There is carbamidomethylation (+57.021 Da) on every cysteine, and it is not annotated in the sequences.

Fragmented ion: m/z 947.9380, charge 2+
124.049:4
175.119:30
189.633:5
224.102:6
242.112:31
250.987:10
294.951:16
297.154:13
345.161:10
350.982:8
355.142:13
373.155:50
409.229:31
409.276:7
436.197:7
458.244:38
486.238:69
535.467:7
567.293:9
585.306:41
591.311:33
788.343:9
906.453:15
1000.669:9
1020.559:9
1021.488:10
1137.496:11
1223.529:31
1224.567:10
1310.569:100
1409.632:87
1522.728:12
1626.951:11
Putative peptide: PGSMIVSSDDTVDSTIDR
Assignment confidence: 0.99
Lower-ranked matches: none found
Modified residues: none
Chemical formula: C76H127N21O33S
Calculated monoisotopic mass: 1893.8626 Da
Backbone bonds with an ion: 9 of 17
Protein: Lariat debranching enzyme (DBR1, Q9UK59)
Position in protein: 472-489
Protein's organism: Homo sapiens
Neutral mass: 1893.861 Da
What each peak is: 1310.569 -> y12 | 1409.632 -> y13 | 486.238 -> b5 | 373.155 -> b4 | 585.306 -> b6 | 458.244 -> a5 | 591.311 -> y5 | 242.112 -> b3 | 1223.529 -> y11 | 175.119 -> y1 | 906.453 -> y8 | 355.142 -> b4-H2O | 1522.728 -> y14 | 345.161 -> a4 | 1021.488 -> y9 | 567.293 -> b6-H2O | 224.102 -> b3-H2O

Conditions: The sample was sourced from Homo sapiens. For these spectra the fragmentation method was HCD.